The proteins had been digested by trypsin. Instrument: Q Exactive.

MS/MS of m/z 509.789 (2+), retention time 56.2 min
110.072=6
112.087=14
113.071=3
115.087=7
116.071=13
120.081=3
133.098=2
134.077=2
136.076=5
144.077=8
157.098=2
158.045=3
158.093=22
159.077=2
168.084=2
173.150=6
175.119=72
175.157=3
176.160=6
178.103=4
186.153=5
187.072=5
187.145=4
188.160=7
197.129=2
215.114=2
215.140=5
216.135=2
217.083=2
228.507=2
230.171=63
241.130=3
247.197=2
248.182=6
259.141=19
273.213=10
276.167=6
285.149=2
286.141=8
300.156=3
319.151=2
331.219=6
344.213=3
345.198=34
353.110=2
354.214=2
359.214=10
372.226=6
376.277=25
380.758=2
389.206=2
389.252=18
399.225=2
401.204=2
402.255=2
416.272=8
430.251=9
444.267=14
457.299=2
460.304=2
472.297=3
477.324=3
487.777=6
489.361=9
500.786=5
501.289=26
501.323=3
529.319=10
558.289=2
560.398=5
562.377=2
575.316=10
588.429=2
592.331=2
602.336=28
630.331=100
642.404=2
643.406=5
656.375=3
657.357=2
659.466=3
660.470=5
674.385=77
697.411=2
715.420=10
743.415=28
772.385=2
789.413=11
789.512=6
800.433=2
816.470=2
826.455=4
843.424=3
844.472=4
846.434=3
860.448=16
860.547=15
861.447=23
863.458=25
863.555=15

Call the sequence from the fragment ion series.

The precursor ion at m/z 509.789 carries charge 2+, so its neutral mass is 1017.563 Da.

Start at 19.018 (water plus a proton) and follow the y series from the C-terminus:
y1 175.119: +156.101 = R
y2 276.167: +101.048 = T
y3 389.252: +113.085 = L/I
y? 575.316: +186.064 = a gap that fits W, or A + D, or E + G (order open)
y? 674.385: +99.069 = V
Interval from the last y ion to the full peptide (MH+): 344.19 = D with the terminal +229.16

For the b series, read from the N-terminus and start from a proton (1.007):
b1 345.198: +344.191 = D with the terminal +229.16
b2 444.267: +99.069 = V
b3 501.289: +57.022 = G
b4 630.331: +129.042 = E
b5 743.415: +113.084 = L/I
The gap from the last b ion to the whole peptide (MH+, less water) is 257.15, which corresponds to a gap that fits R + T (order open)

The sequence assigned to this spectrum is (+229.16)-DVGELTR, and its computed mass is 1017.566 Da. Caveat: nothing in these steps tells L from I.

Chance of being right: 99%
What each peak is: 630.33 b4, 674.39 y6, 175.12 y1, 230.17 whole tag, 345.20 b1, 602.34 a4, 743.42 b5, 501.29 b3, 158.09 y1-17, 259.14 y2-17, 389.25 y3, 112.09 imm(R-17), 444.27 b2, 575.32 y5, 715.42 a5, 416.27 a2, 286.14 int VGE, 276.17 y2, 372.23 y3-17, 500.79 p-18^2+, 215.14 int LT, 187.07 int GE, 826.46 b6-18, 187.15 int LT-28, 300.16 int GEL, 656.38 y6-18, 558.29 y5-17, 157.10 int VG, 657.36 y6-17, 399.23 int VGEL, 401.20 int GELT, 197.13 int LT-18, 159.08 int GE-28